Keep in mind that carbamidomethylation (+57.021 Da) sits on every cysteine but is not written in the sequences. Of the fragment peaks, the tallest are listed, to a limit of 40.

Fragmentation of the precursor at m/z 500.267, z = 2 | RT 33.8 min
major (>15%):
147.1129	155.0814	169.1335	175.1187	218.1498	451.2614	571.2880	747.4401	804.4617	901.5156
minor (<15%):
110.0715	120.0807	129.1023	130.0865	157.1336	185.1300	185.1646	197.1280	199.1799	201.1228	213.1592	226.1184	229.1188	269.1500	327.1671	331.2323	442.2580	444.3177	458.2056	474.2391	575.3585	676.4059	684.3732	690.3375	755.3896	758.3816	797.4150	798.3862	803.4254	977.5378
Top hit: none found
Neutral mass: 998.519 Da

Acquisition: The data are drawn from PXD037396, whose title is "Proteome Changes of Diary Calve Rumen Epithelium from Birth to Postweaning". Species: Bos taurus. The sample: strain: Holstein; material: rumen epithelium. Digestion: trypsin. Fragmentation: HCD; instrument: Q Exactive HF.